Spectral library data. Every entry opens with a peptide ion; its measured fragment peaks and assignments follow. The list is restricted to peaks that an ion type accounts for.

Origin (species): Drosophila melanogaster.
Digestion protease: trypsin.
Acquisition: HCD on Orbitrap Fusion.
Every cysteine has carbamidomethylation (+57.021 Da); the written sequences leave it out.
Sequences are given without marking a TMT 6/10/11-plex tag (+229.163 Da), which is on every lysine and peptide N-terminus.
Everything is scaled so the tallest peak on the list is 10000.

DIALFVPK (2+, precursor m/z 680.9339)
#1 120.081 2140 immonium F
#2 230.170 5254 whole tag
#3 345.198 4242 b1
#4 376.276 4202 y1
#5 430.285 1416 a2
#6 458.281 2055 b2
#7 473.328 10000 y2
#8 529.319 4674 b3
#9 572.397 1288 y3
#10 642.404 3413 b4
#11 719.462 1116 y4
#12 789.471 3858 b5
#13 888.539 2134 b6
#14 903.583 1010 y6
Conf.: 99%

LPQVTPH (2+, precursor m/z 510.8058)
#1 110.071 3699 immonium H
#2 138.066 173 y1-18
#3 156.076 10000 y1
#4 171.113 203 int. TP-28
#5 183.113 107 int. VT-18
#6 198.123 382 int. PQ-28
#7 199.107 118 int. TP
#8 201.123 216 int. VT
#9 226.118 2206 int. PQ
#10 230.169 3752 whole tag
#11 235.118 6357 y2-18
#12 253.129 5112 y2
#13 315.258 2539 a1
#14 325.186 832 int. PQV
#15 336.166 165 y3-18
#16 343.254 6777 b1
#17 354.177 111 y3
#18 426.234 342 int. PQVT
#19 440.306 784 b2
#20 540.370 1460 a3
#21 568.365 7227 b3
#22 639.438 2052 a4
#23 650.406 135 b4-17
#24 660.343 105 y6-18
#25 667.433 3152 b4
#26 678.355 167 y6
#27 740.485 499 a5
#28 750.470 685 b5-18
#29 768.480 1128 b5
Conf.: 99%

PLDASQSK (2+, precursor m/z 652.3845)
#1 230.170 10000 whole tag
#2 376.275 1965 y1
#3 412.313 1053 a2
#4 440.307 984 b2
#5 463.307 1519 y2
#6 555.334 4581 b3
#7 574.339 467 y3-17
#8 591.366 984 y3
#9 598.377 408 a4
#10 626.371 1001 b4
#11 643.382 675 p-18^2+
#12 643.871 371 p-17^2+
#13 678.399 1782 y4
#14 685.409 340 a5
#15 713.402 1063 b5
#16 749.434 2986 y5
#17 813.468 392 a6
#18 841.461 891 b6
#19 864.461 1147 y6
#20 928.494 799 b7
#21 977.541 430 y7
Conf.: 99%

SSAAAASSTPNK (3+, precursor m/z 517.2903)
#1 115.086 349 int. AA-28
#2 141.066 222 int. SA-18
#3 143.081 522 int. AA
#4 159.076 260 int. SA
#5 184.108 153 int. PN-28
#6 212.103 820 int. PN
#7 230.113 252 int. SAA
#8 230.170 2815 whole tag
#9 285.676 459 y3-17^2+
#10 294.189 2817 y3^2+
#11 317.201 333 b1
#12 335.707 141 y4-18^2+
#13 376.275 2644 y1
#14 404.234 576 b2
#15 447.276 545 a3
#16 473.292 804 y2-17
#17 475.271 2432 b3
#18 490.318 4666 y2
#19 546.308 8501 b4
#20 569.360 172 y3-18
#21 570.344 246 y3-17
#22 587.371 8535 y3
#23 589.350 802 a5
#24 617.345 10000 b5
#25 660.387 402 a6
#26 670.410 158 y4-18
#27 688.380 3230 b6
#28 747.419 341 a7
#29 757.403 1030 b7-18
#30 775.409 1057 b7
#31 844.435 1429 b8-18
#32 945.482 162 b9-18
Conf.: 99%

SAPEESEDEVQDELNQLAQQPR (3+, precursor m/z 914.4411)
#1 175.119 4370 y1
#2 199.071 1694 int. ES-18
#3 200.103 1490 int. AQ
#4 216.098 1194 int. QD-28
#5 217.082 2316 int. ES
#6 226.118 4517 int. QP
#7 227.066 2290 int. ED-18
#8 228.134 1803 int. VQ
#9 230.170 4124 whole tag
#10 243.109 2258 int. NQ
#11 244.092 2856 int. QD
#12 245.076 5620 int. ED
#13 255.145 3079 y2-17
#14 272.171 8296 y2
#15 317.202 2339 b1
#16 332.109 2314 int. SED
#17 343.161 1198 int. VQD
#18 355.125 1227 int. QDE-18
#19 356.192 1104 int. LNQ
#20 360.245 1370 a2
#21 373.135 1732 int. QDE
#22 388.239 10000 b2
#23 400.230 3469 y3
#24 461.152 1227 int. ESED
#25 528.288 3191 y4
#26 586.339 1169 a4
#27 599.325 8403 y5
#28 614.334 5684 b4
#29 712.409 4807 y6
#30 715.383 1271 a5
#31 743.376 8848 b5
#32 812.400 1362 b6-18
#33 830.409 3928 b6
#34 840.468 2966 y7
#35 954.510 5327 y8
#36 959.452 3560 b7
#37 1067.595 2583 y9
#38 1074.477 6406 b8
#39 1196.637 1621 y10
#40 1203.520 8599 b9
#41 1302.589 3354 b10
#42 1311.664 2847 y11
#43 1312.668 3000 y11 M+1
#44 1422.707 1388 y12-17
#45 1439.723 1875 y12
#46 1440.722 2559 y12 M+1
#47 1545.677 1085 b12
Conf.: 99%